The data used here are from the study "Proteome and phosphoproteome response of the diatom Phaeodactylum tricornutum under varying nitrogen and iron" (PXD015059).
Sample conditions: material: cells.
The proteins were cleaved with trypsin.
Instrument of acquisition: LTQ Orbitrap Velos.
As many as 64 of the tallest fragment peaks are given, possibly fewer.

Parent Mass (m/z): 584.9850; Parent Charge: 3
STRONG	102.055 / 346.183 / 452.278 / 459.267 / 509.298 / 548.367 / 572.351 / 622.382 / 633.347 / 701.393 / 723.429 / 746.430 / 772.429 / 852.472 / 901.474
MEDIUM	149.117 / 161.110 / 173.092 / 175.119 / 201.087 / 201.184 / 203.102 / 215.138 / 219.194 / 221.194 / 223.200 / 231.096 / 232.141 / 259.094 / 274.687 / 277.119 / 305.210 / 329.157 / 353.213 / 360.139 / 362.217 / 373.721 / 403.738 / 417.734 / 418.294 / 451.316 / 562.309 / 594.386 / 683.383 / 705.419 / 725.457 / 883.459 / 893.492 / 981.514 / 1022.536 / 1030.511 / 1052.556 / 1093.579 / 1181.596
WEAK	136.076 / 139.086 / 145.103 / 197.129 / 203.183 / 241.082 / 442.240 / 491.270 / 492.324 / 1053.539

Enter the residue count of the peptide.
It has 13 residues.

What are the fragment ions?
y4 at 459.267 | y5 at 572.351 | imm E at 102.055 | b2 at 509.298 | y6 at 701.393 | b3 at 622.382 | y7 at 772.429 | y3 at 346.183 | b5 at 852.472 | b1 at 452.278 | y8 at 901.474 | b4 at 723.429 | b4-H2O at 705.419 | b6 at 981.514 | b8 at 1181.596 | internal TE at 231.096 | a3 at 594.386 | whole tag at 305.210 | y1 at 175.119 | y9 at 1030.511 | internal EA at 201.087 | b7 at 1052.556 | internal EE at 259.094 | y3-NH3 at 329.157 | y2 at 232.141 | internal TEE at 360.139 | internal TE-CO at 203.102 | y8-H2O at 883.459 | internal EA-CO at 173.092 | y6-H2O at 683.383 | internal LT at 215.138 | internal EE-H2O at 241.082 | internal LT-H2O at 197.129 | y4-NH3 at 442.240

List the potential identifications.
(+304.21)-FGLTEEAEIINGR - 99%

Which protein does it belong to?
Early light induced protein (LHL1, B7FNY6), residues 179 to 191.